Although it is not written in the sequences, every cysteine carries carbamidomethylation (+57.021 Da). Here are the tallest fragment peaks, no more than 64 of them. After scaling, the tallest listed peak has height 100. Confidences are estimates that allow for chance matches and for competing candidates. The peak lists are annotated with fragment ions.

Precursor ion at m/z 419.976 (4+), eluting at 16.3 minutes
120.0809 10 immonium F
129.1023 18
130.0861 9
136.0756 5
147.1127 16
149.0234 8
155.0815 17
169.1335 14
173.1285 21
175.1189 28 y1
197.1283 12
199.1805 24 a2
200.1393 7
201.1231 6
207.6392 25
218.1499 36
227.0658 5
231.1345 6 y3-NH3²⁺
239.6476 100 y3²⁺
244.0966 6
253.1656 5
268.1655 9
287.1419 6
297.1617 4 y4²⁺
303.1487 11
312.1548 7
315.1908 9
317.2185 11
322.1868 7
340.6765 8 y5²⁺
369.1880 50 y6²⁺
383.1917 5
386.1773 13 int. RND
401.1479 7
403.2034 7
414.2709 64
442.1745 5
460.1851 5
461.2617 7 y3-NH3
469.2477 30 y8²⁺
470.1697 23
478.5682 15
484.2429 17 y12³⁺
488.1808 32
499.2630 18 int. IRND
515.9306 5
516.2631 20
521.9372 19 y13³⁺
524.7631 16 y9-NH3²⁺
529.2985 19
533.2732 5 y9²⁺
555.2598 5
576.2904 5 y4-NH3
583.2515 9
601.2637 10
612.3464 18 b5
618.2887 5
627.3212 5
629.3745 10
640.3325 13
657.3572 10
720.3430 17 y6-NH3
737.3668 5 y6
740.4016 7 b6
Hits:
#1 LIRNDQTVGSDFRR 99%
Mods: none; Molecular formula: C70H117N25O23; Calculated monoisotopic mass: 1675.8754 Da; Share of listed intensity explained: 43%; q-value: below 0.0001; Measured neutral mass: 1675.875 Da; Stretches of unproven order: R3-D5, T7-V8, F12-R13

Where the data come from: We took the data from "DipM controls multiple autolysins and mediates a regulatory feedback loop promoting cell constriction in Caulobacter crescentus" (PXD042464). Derived from Caulobacter vibrioides. Experimental condition: strain: NA1000 derivative; material: cells; extract: anti-FLAG co-immunoprecipitation after formaldehyde crosslinking. The proteins underwent trypsin digestion. Precursors were fragmented using HCD; instrument: Q Exactive Plus.